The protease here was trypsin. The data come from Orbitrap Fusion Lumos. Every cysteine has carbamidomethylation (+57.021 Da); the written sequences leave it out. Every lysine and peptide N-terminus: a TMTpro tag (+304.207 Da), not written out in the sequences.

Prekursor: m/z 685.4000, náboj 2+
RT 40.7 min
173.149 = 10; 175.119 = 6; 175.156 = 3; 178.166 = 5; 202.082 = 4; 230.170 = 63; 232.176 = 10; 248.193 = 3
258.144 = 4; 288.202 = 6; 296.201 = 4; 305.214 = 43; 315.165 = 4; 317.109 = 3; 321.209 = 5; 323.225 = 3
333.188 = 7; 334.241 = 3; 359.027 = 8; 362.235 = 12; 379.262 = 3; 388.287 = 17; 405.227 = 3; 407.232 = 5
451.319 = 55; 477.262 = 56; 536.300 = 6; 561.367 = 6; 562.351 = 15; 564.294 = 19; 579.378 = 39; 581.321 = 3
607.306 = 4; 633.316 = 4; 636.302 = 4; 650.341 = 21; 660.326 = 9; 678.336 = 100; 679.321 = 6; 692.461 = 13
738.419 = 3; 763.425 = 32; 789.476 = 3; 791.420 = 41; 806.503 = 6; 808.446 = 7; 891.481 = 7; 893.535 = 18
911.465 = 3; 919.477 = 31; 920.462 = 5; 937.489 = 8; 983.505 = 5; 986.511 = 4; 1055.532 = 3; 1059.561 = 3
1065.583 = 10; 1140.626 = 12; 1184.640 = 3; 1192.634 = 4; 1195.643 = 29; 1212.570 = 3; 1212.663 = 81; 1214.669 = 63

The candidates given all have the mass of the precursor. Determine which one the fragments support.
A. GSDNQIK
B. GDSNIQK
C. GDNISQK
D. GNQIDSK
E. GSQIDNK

Candidate B: GDSNIQK. Matched fragment ions of the b and y series: 7 for A, 11 for B, 7 for C, 3 for D and 3 for E.

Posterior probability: 0.99
What each peak is:
b4: 678.336
b2: 477.262
y1: 451.319
intact tag: 305.214
b5: 791.420
y2: 579.378
a5: 763.425
b6: 919.477
a4: 650.341
b3: 564.294
y5: 893.535
y2-NH3: 562.351
y3: 692.461
b1: 362.235
b4-H2O: 660.326
a6: 891.481
y2-H2O: 561.367
a3: 536.300
y4: 806.503
SN internal: 202.082
SNI internal: 315.165
y4-NH3: 789.476
DSN internal: 317.109
a1: 334.241